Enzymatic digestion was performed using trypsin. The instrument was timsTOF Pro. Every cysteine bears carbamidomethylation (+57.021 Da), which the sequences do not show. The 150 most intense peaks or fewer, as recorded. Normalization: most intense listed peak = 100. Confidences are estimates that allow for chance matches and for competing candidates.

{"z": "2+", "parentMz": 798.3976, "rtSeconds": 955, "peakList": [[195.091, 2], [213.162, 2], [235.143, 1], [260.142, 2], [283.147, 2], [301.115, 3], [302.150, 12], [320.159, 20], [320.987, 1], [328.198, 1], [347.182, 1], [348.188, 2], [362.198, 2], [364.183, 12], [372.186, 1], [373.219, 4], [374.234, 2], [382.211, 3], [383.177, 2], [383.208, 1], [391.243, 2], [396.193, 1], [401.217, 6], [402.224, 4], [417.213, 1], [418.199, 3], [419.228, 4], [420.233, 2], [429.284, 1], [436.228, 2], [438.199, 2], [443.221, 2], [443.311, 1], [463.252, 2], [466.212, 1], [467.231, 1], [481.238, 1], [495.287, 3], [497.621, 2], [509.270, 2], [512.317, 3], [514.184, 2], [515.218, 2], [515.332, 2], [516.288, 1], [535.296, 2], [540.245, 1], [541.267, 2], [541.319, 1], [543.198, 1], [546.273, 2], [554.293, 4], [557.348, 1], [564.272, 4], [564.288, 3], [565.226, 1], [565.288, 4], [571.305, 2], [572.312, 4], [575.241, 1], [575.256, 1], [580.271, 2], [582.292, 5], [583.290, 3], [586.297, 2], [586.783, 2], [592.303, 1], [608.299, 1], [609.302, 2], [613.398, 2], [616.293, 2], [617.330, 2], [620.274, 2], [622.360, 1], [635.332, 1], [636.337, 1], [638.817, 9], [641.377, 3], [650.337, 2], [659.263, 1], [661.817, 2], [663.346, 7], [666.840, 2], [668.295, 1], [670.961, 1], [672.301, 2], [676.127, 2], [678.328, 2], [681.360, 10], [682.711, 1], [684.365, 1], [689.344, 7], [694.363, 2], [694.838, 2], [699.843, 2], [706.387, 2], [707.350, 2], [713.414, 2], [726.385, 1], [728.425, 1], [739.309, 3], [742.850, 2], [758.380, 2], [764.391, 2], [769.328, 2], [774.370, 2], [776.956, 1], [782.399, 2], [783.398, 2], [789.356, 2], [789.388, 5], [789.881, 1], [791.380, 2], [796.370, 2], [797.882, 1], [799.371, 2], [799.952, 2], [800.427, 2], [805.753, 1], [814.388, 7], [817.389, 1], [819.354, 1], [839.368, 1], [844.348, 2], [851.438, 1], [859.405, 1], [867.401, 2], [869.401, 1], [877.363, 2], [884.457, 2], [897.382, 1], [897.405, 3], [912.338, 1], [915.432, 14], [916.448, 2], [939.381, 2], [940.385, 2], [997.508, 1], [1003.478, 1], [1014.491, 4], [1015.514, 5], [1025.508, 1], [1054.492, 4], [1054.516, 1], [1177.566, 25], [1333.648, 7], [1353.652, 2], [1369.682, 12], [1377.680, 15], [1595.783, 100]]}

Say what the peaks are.
302.150  b3-H2O
320.159  b3
364.183  int. TVY
401.217  b4-H2O
419.228  b4
420.233  b4 isotope
463.252  int. TVYV
554.293  a5
571.305  y5
582.292  b5
583.290  b5 isotope
638.817  y11++
663.346  b6-H2O
681.360  b6
689.344  y12++
764.391  b7-H2O
782.399  b7
783.398  b7 isotope
789.388  p-H2O++
796.370  y7-H2O
814.388  y7
915.432  y8
1014.491  y9
1177.566  y10
1377.680  y12
1595.783  p

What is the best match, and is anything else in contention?
FATVYVTENMVGHK [near certain]

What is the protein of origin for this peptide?
Small ribosomal subunit protein uS19 (rpsS, B2UMT6), residues 57 to 70.

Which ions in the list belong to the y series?
y5, y7, y8, y9, y10, y11 and y12.

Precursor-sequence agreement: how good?
The m/z should be 798.3980 in theory, so the error is -0.4 ppm.